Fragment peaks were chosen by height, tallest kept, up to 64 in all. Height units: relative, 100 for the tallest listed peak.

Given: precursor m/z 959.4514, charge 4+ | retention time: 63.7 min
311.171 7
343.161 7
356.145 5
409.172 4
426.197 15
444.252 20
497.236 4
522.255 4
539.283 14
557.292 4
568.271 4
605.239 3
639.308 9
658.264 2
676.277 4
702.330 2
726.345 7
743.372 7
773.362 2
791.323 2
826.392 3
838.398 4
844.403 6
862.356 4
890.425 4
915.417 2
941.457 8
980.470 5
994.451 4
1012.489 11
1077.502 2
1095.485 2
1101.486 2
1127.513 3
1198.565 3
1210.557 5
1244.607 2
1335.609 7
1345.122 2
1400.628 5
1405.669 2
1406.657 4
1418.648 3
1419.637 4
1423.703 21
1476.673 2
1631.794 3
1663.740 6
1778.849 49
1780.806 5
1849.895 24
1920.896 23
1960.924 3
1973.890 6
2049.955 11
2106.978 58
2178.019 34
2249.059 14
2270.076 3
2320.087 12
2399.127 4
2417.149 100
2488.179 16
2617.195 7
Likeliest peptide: DNLTLWTSSEAEAPAAAGEAAPEEPKADAPAAEEPKAE (confidence 99%)
Mods: none | Formula: C164H252N42O64 | Bonds covered: 23 of 37 | Protein's organism: Sordaria macrospora | Residues whose order the peaks leave open: D1-L3, T4-L5, S8-A11, P22-E24, P25-K26, P30-A31, P35-E38
Assigned peaks: internal APAA at 311.171, b3 at 343.161, internal PEE at 356.145, b4-H2O at 426.197, y4 at 444.252, internal PAAAGE at 497.236, b5-H2O at 539.283, b5 at 557.292, y6 at 702.330, b6-NH3 at 726.345, b6 at 743.372, y7 at 773.362, y8-H2O at 826.392, b7 at 844.403, y9 at 941.457, y10 at 1012.489, y11 at 1127.513, y12 at 1198.565, y26++ at 1244.607, y28-H2O++ at 1335.609, b13-H2O at 1400.628, y14-H2O at 1405.669, y14-NH3 at 1406.657, b13 at 1418.648, y14 at 1423.703, y17 at 1778.849, y18 at 1849.895, y19 at 1920.896, y20 at 2049.955, y21 at 2106.978, y22 at 2178.019, y23 at 2249.059, y24 at 2320.087, y25-H2O at 2399.127, y25 at 2417.149, y26 at 2488.179, y27 at 2617.195

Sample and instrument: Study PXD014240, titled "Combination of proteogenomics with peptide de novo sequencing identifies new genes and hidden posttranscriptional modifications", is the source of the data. Organism(s): Sordaria macrospora. Sample conditions: strain: R19027 (wild type); genotype: wild type; genome: PRJNA391581; material: mycelium; time: 7 days; medium: BMM liquid medium; method: trypsin digestion, pH 8. For digestion, trypsin was used.